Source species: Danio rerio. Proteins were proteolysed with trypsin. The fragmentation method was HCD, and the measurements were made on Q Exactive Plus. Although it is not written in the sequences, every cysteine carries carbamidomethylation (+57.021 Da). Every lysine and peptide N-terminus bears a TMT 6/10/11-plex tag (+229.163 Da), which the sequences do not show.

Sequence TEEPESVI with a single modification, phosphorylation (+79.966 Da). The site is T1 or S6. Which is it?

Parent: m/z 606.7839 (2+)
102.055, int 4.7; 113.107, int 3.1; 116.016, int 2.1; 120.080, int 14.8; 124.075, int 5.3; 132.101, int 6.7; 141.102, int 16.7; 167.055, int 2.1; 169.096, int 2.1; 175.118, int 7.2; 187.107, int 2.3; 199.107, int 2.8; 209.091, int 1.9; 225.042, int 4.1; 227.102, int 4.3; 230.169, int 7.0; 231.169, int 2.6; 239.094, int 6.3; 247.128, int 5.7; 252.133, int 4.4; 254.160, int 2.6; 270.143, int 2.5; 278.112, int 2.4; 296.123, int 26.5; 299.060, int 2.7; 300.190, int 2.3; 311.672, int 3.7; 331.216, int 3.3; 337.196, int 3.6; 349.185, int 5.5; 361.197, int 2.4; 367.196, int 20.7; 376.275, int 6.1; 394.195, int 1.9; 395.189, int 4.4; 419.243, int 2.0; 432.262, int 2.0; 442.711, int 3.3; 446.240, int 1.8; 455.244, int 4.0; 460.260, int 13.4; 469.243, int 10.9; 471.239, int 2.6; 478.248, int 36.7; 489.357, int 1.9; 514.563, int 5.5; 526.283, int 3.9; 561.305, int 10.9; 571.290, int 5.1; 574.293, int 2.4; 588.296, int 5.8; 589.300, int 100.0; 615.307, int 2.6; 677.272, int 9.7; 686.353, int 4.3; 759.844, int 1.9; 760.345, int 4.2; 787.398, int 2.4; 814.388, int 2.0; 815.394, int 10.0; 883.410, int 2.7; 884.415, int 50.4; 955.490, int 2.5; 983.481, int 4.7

It is on S6, making the peptide TEEPES(ph)VI. The ion evidence from b2 at 460.260, b3 at 589.300 and b5 at 815.394 matches a modified S6 and not a modification on T1.

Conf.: very strong
Peak labels:
| m/z | ion |
|---|---|
| 102.055 | immonium E |
| 132.101 | y1 |
| 199.107 | internal EP-CO |
| 209.091 | internal EP-H2O |
| 227.102 | internal EP |
| 230.169 | tag ion |
| 231.169 | y2 |
| 300.190 | y3-H3PO4 |
| 331.216 | b1 |
| 432.262 | a2 |
| 460.260 | b2 |
| 526.283 | y5-H3PO4 |
| 561.305 | a3 |
| 571.290 | b3-H2O |
| 589.300 | b3 |
| 686.353 | b4 |
| 787.398 | a5 |
| 815.394 | b5 |
| 884.415 | b6-H3PO4 |
| 983.481 | b7-H3PO4 |